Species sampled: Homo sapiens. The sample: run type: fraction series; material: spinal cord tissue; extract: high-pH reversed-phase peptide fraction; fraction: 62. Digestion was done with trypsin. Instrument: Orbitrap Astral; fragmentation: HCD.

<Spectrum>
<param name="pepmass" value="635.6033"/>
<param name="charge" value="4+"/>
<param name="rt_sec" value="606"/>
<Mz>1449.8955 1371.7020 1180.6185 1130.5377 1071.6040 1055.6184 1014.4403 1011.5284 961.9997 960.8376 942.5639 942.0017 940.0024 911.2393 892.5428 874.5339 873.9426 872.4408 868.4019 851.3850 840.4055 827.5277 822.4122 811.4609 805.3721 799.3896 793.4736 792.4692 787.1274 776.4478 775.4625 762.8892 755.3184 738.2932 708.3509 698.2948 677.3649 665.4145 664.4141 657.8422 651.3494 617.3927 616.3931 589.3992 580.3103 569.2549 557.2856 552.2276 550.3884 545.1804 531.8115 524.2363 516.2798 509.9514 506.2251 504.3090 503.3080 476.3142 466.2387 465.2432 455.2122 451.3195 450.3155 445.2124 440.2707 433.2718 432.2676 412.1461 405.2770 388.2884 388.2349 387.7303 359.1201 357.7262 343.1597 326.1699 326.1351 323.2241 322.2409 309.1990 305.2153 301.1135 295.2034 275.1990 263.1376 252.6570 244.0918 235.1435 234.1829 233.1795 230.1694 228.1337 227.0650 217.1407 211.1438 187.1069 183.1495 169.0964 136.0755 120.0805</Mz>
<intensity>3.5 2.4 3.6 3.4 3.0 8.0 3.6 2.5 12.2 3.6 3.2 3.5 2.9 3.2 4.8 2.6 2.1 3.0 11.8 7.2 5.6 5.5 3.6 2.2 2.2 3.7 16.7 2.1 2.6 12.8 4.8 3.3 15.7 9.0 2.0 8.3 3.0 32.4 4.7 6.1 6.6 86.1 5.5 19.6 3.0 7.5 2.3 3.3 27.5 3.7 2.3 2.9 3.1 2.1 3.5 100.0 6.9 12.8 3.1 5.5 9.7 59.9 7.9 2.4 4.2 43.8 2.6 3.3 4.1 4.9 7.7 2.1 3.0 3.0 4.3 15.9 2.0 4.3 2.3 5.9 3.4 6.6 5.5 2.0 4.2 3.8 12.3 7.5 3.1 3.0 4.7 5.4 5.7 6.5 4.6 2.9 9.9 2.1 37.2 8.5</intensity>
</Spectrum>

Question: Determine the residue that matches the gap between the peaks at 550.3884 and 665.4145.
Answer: The separation is 115.0261, consistent with aspartate (D) at residue mass 115.0269.

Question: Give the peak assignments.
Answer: 451.3195 y1 +K[TMTpro], 550.3884 y2 +V, 665.4145 y3 +D, 793.4736 y4 +Q, 892.5428 y5 +V, 961.9997 y14++, 433.2718 b1 +[TMTpro]-Q, 504.3090 b2 +A, 617.3927 b3 +I, 827.5277 b5 +PL, 942.5639 b6 +D, 1071.6040 b7 +E, 1371.7020 b10 +NEG, 775.4625 y4-H2O, 776.4478 y4-NH3, 388.2349 y4-H2O++, 874.5339 y5-H2O, 405.2770 a1, 476.3142 a2, 589.3992 a3, 183.1495 int. IP-CO, 211.1438 int. IP, 228.1337 int. VQ, 235.1435 int. YV-CO, 244.0918 int. EN, 263.1376 int. YV, 301.1135 int. NEG, 326.1699 int. PLD, 343.1597 int. VQD, 359.1201 int. DEN, 455.2122 int. PLDE, 506.2251 int. YVQD, 569.2549 int. PLDEN, 698.2948 int. PLDENE, 136.0755 imm Y, 305.2153 intact tag

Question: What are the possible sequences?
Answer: [TMTpro]-QAIPLDENEGIYVQDVK[TMTpro] (almost certain, 99%)

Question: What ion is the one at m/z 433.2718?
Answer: The m/z 433.2718 peak is b1, meaning the first residue (Q), charge 1+.

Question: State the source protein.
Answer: Major vault protein (MVP, Q14764), residues 378 to 394.

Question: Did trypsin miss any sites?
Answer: Zero.

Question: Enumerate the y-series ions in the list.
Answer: y1, y2, y3, y4, y5 and y14.